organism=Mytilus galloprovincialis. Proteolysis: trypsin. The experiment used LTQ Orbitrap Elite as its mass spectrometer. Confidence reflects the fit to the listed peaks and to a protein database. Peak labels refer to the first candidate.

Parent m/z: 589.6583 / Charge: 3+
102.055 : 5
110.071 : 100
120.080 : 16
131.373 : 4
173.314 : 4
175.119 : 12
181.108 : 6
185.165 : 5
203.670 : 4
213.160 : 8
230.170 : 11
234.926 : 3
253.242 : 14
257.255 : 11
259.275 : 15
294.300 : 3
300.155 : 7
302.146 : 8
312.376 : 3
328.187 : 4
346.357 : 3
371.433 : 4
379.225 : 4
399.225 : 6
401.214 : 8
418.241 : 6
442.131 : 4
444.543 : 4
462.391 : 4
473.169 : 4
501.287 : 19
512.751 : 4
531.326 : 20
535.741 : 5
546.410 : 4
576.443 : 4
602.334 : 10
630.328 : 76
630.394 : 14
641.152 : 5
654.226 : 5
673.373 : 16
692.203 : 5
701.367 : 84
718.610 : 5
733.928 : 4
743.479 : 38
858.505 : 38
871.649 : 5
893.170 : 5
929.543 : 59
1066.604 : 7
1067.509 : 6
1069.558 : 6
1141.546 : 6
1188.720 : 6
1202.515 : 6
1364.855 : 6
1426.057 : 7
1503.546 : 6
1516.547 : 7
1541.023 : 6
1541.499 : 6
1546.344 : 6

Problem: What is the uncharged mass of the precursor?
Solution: From (m/z − 1.00728) × 3 we get 1765.953 Da.

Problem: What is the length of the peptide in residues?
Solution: The peptide has 15 residues.

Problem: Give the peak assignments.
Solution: y1 175.119, y4 418.241, y5 531.326, y6 630.394, y7 743.479, y8 858.505, y9 929.543, y10 1066.604, b3 501.287, b4 630.328, b5 701.367, b8²⁺ 512.751, y3-NH3 302.146, y4-NH3 401.214, a4 602.334, a5 673.373, int. LV-CO 185.165, int. LV 213.160, int. ADL 300.155, int. DLV 328.187, int. ADLV 399.225, E immonium 102.055, H immonium 110.071, whole tag 230.170

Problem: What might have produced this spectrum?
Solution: (+229.16)-AAEEAHADLVIVGSR (prob. 0.99)

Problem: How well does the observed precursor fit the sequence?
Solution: Error +0.3 ppm vs. calculated m/z 589.6581.

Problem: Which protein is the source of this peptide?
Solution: UspA domain-containing protein (MGAL_10B083683, A0A8B6GGW1), residues 309 to 323.

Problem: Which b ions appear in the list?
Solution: b3, b4, b5 and b8.

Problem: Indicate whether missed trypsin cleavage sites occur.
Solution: The peptide contains none.